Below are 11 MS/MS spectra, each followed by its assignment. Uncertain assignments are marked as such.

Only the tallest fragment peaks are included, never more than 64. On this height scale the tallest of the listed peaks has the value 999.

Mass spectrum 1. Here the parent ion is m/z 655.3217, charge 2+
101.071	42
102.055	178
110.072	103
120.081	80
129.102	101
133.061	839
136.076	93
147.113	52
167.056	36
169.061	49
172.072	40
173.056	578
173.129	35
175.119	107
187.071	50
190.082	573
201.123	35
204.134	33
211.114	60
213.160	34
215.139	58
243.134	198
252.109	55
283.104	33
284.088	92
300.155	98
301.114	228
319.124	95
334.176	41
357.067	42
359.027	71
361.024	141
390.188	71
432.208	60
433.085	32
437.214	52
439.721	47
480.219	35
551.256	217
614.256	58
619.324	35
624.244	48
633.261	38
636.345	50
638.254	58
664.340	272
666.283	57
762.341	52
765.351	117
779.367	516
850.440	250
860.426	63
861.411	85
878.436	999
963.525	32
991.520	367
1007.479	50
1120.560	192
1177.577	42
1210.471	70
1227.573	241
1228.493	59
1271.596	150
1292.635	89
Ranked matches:
1. DGMVFIAWQSR: toss-up
Ions assigned:
101.071	42	immonium Q
102.055	178	?
110.072	103	?
120.081	80	immonium F
129.102	101	?
133.061	839	?
136.076	93	?
147.113	52	?
167.056	36	?
169.061	49	?
172.072	40	?
173.056	578	b2
173.129	35	?
175.119	107	y1
187.071	50	?
190.082	573	?
201.123	35	?
204.134	33	?
211.114	60	?
213.160	34	?
215.139	58	?
243.134	198	?
252.109	55	?
283.104	33	?
284.088	92	?
300.155	98	?
301.114	228	?
319.124	95	?
334.176	41	?
357.067	42	?
359.027	71	?
361.024	141	?
390.188	71	?
432.208	60	?
433.085	32	?
437.214	52	?
439.721	47	?
480.219	35	?
551.256	217	?
614.256	58	?
619.324	35	?
624.244	48	?
633.261	38	?
636.345	50	?
638.254	58	?
664.340	272	?
666.283	57	?
762.341	52	?
765.351	117	?
779.367	516	?
850.440	250	?
860.426	63	?
861.411	85	?
878.436	999	?
963.525	32	?
991.520	367	?
1007.479	50	?
1120.560	192	y9-17
1177.577	42	y10-17
1210.471	70	?
1227.573	241	?
1228.493	59	?
1271.596	150	?
1292.635	89	?

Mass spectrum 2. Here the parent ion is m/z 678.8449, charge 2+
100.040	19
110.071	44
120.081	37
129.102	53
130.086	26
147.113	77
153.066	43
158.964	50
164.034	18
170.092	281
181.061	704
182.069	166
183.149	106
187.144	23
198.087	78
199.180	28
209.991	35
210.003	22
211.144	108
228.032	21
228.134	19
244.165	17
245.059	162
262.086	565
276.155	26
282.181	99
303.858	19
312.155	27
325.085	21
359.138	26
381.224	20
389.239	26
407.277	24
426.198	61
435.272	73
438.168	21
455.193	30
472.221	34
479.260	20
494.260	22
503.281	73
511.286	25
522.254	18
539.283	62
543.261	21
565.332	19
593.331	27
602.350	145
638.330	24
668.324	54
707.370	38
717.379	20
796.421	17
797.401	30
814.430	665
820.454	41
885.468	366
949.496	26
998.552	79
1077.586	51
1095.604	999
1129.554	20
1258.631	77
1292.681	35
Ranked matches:
1. NM[Oxidation]PLAPDVNLEK: near certain
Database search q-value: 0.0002
Ions assigned:
100.040	19	?
110.071	44	?
120.081	37	?
129.102	53	y1-18
130.086	26	y1-17
147.113	77	y1
153.066	43	?
158.964	50	?
164.034	18	?
170.092	281	?
181.061	704	?
182.069	166	?
183.149	106	int(PL-28)
187.144	23	?
198.087	78	b2-64
199.180	28	?
209.991	35	?
210.003	22	?
211.144	108	int(PL)
228.032	21	?
228.134	19	int(NL)
244.165	17	?
245.059	162	b2-17
262.086	565	b2
276.155	26	y2
282.181	99	int(PLA)
303.858	19	?
312.155	27	int(PDV)
325.085	21	?
359.138	26	b3
381.224	20	?
389.239	26	y3
407.277	24	?
426.198	61	int(PDVN)
435.272	73	?
438.168	21	?
455.193	30	b4-17
472.221	34	b4
479.260	20	b5-64
494.260	22	int(PLAPD)
503.281	73	y4
511.286	25	?
522.254	18	?
539.283	62	int(PDVNL)
543.261	21	b5
565.332	19	?
593.331	27	int(PLAPDV)
602.350	145	y5
638.330	24	?
668.324	54	int(PDVNLE)
707.370	38	?
717.379	20	y6
796.421	17	y7-18
797.401	30	y7-17
814.430	665	y7
820.454	41	?
885.468	366	y8
949.496	26	?
998.552	79	y9
1077.586	51	y10-18
1095.604	999	y10
1129.554	20	?
1258.631	77	?
1292.681	35	?

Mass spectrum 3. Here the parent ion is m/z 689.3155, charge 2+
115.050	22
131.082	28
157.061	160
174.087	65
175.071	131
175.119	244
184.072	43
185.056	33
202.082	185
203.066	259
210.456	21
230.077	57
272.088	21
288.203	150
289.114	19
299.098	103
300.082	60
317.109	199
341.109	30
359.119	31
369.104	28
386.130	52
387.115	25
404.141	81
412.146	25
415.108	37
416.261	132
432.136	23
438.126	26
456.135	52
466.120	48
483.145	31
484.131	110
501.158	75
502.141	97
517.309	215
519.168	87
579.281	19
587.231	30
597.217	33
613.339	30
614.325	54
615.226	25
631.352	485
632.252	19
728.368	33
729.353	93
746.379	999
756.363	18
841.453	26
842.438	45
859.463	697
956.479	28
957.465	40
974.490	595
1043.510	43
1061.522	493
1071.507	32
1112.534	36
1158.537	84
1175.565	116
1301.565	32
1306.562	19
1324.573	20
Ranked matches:
1. SDNSDLDNTQIR: near certain
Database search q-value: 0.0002
Ions assigned:
115.050	22	?
131.082	28	?
157.061	160	?
174.087	65	int(NS-28)
175.071	131	a2
175.119	244	y1
184.072	43	int(NS-18)
185.056	33	b2-18
202.082	185	int(NS)
203.066	259	b2
210.456	21	?
230.077	57	int(DN)
272.088	21	?
288.203	150	y2
289.114	19	a3
299.098	103	b3-18
300.082	60	b3-17
317.109	199	b3
341.109	30	?
359.119	31	?
369.104	28	?
386.130	52	b4-18
387.115	25	b4-17
404.141	81	b4
412.146	25	?
415.108	37	?
416.261	132	y3
432.136	23	int(DNSD)
438.126	26	?
456.135	52	?
466.120	48	?
483.145	31	?
484.131	110	?
501.158	75	b5-18
502.141	97	b5-17
517.309	215	y4
519.168	87	b5
579.281	19	y10-18(2+)
587.231	30	?
597.217	33	?
613.339	30	y5-18
614.325	54	y5-17
615.226	25	b6-17
631.352	485	y5
632.252	19	b6
728.368	33	y6-18
729.353	93	y6-17
746.379	999	y6
756.363	18	?
841.453	26	y7-18
842.438	45	y7-17
859.463	697	y7
956.479	28	y8-18
957.465	40	y8-17
974.490	595	y8
1043.510	43	y9-18
1061.522	493	y9
1071.507	32	?
1112.534	36	?
1158.537	84	y10-17
1175.565	116	y10
1301.565	32	?
1306.562	19	?
1324.573	20	?

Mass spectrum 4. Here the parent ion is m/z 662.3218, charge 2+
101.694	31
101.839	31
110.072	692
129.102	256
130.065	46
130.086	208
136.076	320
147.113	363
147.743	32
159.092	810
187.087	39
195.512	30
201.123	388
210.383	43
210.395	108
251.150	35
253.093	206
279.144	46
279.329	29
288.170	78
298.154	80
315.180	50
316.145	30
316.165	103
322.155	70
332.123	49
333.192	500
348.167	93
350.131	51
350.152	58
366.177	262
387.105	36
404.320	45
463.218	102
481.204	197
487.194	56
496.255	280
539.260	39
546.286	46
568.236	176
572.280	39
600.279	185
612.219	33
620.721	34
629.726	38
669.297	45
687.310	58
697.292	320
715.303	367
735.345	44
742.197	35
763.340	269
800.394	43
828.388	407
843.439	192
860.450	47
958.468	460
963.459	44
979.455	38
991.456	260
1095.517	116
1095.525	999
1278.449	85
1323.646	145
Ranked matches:
1. DIHDSFIYWK: near certain
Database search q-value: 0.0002
Ions assigned:
101.694	31	?
101.839	31	?
110.072	692	immonium H
129.102	256	y1-18
130.065	46	?
130.086	208	y1-17
136.076	320	immonium Y
147.113	363	y1
147.743	32	?
159.092	810	immonium W
187.087	39	?
195.512	30	?
201.123	388	a2
210.383	43	?
210.395	108	?
251.150	35	int(IH)
253.093	206	int(HD)
279.144	46	?
279.329	29	?
288.170	78	?
298.154	80	?
315.180	50	y2-18
316.145	30	?
316.165	103	y2-17
322.155	70	int(YW-28)
332.123	49	?
333.192	500	y2
348.167	93	b3-18
350.131	51	?
350.152	58	int(YW)
366.177	262	b3
387.105	36	?
404.320	45	?
463.218	102	int(DSFI)
481.204	197	b4
487.194	56	int(HDSF)
496.255	280	y3
539.260	39	y8-18(2+)
546.286	46	?
568.236	176	b5
572.280	39	?
600.279	185	?
612.219	33	?
620.721	34	?
629.726	38	?
669.297	45	?
687.310	58	a6
697.292	320	b6-18
715.303	367	b6
735.345	44	?
742.197	35	?
763.340	269	?
800.394	43	a7
828.388	407	b7
843.439	192	y6
860.450	47	?
958.468	460	y7
963.459	44	a8
979.455	38	?
991.456	260	b8
1095.517	116	?
1095.525	999	y8
1278.449	85	?
1323.646	145	?

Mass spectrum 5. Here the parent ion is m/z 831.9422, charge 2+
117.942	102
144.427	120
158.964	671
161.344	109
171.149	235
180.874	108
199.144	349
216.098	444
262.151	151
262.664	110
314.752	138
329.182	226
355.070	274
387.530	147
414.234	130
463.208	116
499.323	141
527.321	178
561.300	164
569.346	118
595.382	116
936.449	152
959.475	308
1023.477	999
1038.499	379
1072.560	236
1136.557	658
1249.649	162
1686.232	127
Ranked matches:
1. VVSQLLSLM[Oxidation]DGLESR: near certain
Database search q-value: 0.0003
Ions assigned:
117.942	102	?
144.427	120	?
158.964	671	?
161.344	109	?
171.149	235	a2
180.874	108	?
199.144	349	b2
216.098	444	int(SQ)
262.151	151	y2
262.664	110	?
314.752	138	?
329.182	226	int(SQL)
355.070	274	?
387.530	147	?
414.234	130	b4
463.208	116	?
499.323	141	a5
527.321	178	b5
561.300	164	y5
569.346	118	?
595.382	116	?
936.449	152	y8
959.475	308	y9-64
1023.477	999	y9
1038.499	379	?
1072.560	236	y10-64
1136.557	658	y10
1249.649	162	y11
1686.232	127	?

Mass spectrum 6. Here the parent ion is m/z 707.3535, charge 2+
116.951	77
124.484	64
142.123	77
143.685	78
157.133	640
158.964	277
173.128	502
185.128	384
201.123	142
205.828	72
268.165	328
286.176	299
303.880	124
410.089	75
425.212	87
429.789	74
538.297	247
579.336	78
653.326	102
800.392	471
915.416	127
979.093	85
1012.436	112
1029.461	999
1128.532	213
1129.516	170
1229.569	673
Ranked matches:
1. AITVNDFDLYSR: near certain
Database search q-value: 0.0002
Ions assigned:
116.951	77	?
124.484	64	?
142.123	77	?
143.685	78	?
157.133	640	a2
158.964	277	?
173.128	502	int(TV-28)
185.128	384	b2
201.123	142	int(TV)
205.828	72	?
268.165	328	b3-18
286.176	299	b3
303.880	124	?
410.089	75	?
425.212	87	y3
429.789	74	?
538.297	247	y4
579.336	78	?
653.326	102	y5
800.392	471	y6
915.416	127	y7
979.093	85	?
1012.436	112	y8-17
1029.461	999	y8
1128.532	213	y9
1129.516	170	?
1229.569	673	y10

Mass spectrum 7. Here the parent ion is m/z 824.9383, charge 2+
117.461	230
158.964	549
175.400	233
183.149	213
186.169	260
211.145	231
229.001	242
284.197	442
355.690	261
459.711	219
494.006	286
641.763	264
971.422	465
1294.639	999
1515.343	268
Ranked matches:
1. GLIAPLLYQDFNER: toss-up
Ions assigned:
117.461	230	?
158.964	549	?
175.400	233	?
183.149	213	?
186.169	260	?
211.145	231	?
229.001	242	?
284.197	442	b3
355.690	261	?
459.711	219	?
494.006	286	?
641.763	264	?
971.422	465	y7
1294.639	999	y10
1515.343	268	?

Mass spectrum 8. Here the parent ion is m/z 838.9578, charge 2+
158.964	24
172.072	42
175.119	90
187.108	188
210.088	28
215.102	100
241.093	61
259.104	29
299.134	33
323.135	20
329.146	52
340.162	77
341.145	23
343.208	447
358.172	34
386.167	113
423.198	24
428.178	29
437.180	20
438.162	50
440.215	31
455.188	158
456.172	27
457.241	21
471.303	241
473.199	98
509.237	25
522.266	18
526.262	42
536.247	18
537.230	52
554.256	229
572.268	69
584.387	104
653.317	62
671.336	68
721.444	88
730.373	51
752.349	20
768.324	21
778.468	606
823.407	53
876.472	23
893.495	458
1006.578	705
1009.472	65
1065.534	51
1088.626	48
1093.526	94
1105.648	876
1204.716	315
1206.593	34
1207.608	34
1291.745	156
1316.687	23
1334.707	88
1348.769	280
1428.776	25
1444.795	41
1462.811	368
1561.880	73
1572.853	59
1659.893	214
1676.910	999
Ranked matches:
1. DVNGSVVIDGHIKPAR: near certain
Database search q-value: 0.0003
Ions assigned:
158.964	24	?
172.072	42	int(NG)
175.119	90	y1
187.108	188	a2
210.088	28	?
215.102	100	b2
241.093	61	int(NGS-18)
259.104	29	int(NGS)
299.134	33	?
323.135	20	?
329.146	52	b3
340.162	77	?
341.145	23	?
343.208	447	y3
358.172	34	a4
386.167	113	b4
423.198	24	int(IDGH)
428.178	29	?
437.180	20	?
438.162	50	?
440.215	31	?
455.188	158	b5-18
456.172	27	b5-17
457.241	21	?
471.303	241	y4
473.199	98	b5
509.237	25	?
522.266	18	?
526.262	42	?
536.247	18	?
537.230	52	?
554.256	229	b6-18
572.268	69	b6
584.387	104	y5
653.317	62	?
671.336	68	b7
721.444	88	y6
730.373	51	?
752.349	20	?
768.324	21	?
778.468	606	y7
823.407	53	?
876.472	23	y8-17
893.495	458	y8
1006.578	705	y9
1009.472	65	?
1065.534	51	a11
1088.626	48	y10-17
1093.526	94	b11
1105.648	876	y10
1204.716	315	y11
1206.593	34	?
1207.608	34	?
1291.745	156	y12
1316.687	23	b13-18
1334.707	88	b13
1348.769	280	y13
1428.776	25	?
1444.795	41	y14-18
1462.811	368	y14
1561.880	73	y15
1572.853	59	?
1659.893	214	?
1676.910	999	prec

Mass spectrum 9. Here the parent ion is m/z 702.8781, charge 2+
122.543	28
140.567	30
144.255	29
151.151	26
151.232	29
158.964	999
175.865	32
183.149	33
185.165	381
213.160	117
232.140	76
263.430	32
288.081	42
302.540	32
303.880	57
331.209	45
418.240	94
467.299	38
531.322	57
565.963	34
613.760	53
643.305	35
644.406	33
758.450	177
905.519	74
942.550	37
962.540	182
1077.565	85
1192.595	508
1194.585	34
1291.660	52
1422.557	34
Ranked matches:
1. IVDDGFNLLSVGR: near certain
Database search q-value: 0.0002
Ions assigned:
122.543	28	?
140.567	30	?
144.255	29	?
151.151	26	?
151.232	29	?
158.964	999	?
175.865	32	?
183.149	33	?
185.165	381	a2
213.160	117	b2
232.140	76	y2
263.430	32	?
288.081	42	int(DDG)
302.540	32	?
303.880	57	?
331.209	45	y3
418.240	94	y4
467.299	38	?
531.322	57	y5
565.963	34	?
613.760	53	?
643.305	35	?
644.406	33	y6
758.450	177	y7
905.519	74	y8
942.550	37	?
962.540	182	y9
1077.565	85	y10
1192.595	508	y11
1194.585	34	?
1291.660	52	y12
1422.557	34	?

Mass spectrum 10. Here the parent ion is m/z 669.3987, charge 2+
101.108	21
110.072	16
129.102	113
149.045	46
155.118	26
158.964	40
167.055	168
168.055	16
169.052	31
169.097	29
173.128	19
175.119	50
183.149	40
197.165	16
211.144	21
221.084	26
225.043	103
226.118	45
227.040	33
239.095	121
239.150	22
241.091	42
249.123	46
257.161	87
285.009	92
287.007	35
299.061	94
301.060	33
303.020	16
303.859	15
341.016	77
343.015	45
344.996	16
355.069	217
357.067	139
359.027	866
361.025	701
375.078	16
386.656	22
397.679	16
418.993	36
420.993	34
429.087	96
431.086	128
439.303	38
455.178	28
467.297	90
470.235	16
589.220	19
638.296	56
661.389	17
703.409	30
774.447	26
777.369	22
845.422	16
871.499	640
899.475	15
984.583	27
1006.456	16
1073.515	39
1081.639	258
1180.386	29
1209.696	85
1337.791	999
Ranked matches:
1. KGAPLPASSAGLLR: near certain
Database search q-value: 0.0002
Ions assigned:
101.108	21	a1
110.072	16	?
129.102	113	?
149.045	46	?
155.118	26	?
158.964	40	?
167.055	168	?
168.055	16	?
169.052	31	?
169.097	29	b2-17
173.128	19	?
175.119	50	y1
183.149	40	?
197.165	16	?
211.144	21	?
221.084	26	?
225.043	103	?
226.118	45	int(GAP)
227.040	33	?
239.095	121	?
239.150	22	b3-18
241.091	42	?
249.123	46	?
257.161	87	b3
285.009	92	?
287.007	35	?
299.061	94	?
301.060	33	?
303.020	16	?
303.859	15	?
341.016	77	?
343.015	45	?
344.996	16	?
355.069	217	?
357.067	139	?
359.027	866	?
361.025	701	?
375.078	16	?
386.656	22	?
397.679	16	?
418.993	36	?
420.993	34	?
429.087	96	?
431.086	128	?
439.303	38	a5
455.178	28	?
467.297	90	b5
470.235	16	?
589.220	19	?
638.296	56	?
661.389	17	?
703.409	30	y7
774.447	26	y8
777.369	22	?
845.422	16	?
871.499	640	y9
899.475	15	?
984.583	27	y10
1006.456	16	?
1073.515	39	?
1081.639	258	y11
1180.386	29	?
1209.696	85	y13
1337.791	999	prec

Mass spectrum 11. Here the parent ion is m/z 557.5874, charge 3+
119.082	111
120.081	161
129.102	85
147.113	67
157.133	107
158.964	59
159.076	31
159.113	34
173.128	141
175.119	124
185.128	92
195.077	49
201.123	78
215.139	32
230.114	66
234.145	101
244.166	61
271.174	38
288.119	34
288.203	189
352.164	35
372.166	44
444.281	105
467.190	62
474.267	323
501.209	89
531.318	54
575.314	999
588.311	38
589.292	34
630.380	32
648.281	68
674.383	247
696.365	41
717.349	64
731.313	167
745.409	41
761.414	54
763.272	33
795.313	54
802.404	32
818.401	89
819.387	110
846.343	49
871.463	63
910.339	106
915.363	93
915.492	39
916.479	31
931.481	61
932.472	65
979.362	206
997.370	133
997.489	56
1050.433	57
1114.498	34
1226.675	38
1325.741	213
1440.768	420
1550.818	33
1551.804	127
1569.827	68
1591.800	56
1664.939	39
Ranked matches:
1. FSHEFM[Oxidation]DSVTGELR: near certain
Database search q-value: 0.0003
Ions assigned:
119.082	111	?
120.081	161	immonium F
129.102	85	?
147.113	67	?
157.133	107	?
158.964	59	?
159.076	31	int(TG)
159.113	34	?
173.128	141	int(VT-28)
175.119	124	y1
185.128	92	?
195.077	49	?
201.123	78	int(VT)
215.139	32	?
230.114	66	?
234.145	101	?
244.166	61	?
271.174	38	y2-17
288.119	34	int(TGE)
288.203	189	y2
352.164	35	?
372.166	44	b3
444.281	105	?
467.190	62	?
474.267	323	y4
501.209	89	b4
531.318	54	?
575.314	999	y5
588.311	38	?
589.292	34	?
630.380	32	?
648.281	68	b5
674.383	247	y6
696.365	41	?
717.349	64	?
731.313	167	b6-64
745.409	41	?
761.414	54	y7
763.272	33	?
795.313	54	b6
802.404	32	?
818.401	89	?
819.387	110	?
846.343	49	b7-64
871.463	63	?
910.339	106	b7
915.363	93	?
915.492	39	?
916.479	31	?
931.481	61	?
932.472	65	?
979.362	206	b8-18
997.370	133	b8
997.489	56	?
1050.433	57	?
1114.498	34	?
1226.675	38	?
1325.741	213	?
1440.768	420	?
1550.818	33	?
1551.804	127	?
1569.827	68	?
1591.800	56	?
1664.939	39	?

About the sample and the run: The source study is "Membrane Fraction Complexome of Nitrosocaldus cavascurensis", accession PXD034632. Organism(s): Candidatus Nitrosocaldus cavascurensis. Proteins were subjected to digestion with trypsin. What were the spectra measured on? Q Exactive HF. The peak lists were processed by MaxQuant, which moves fragments of known charge to their 1+ m/z.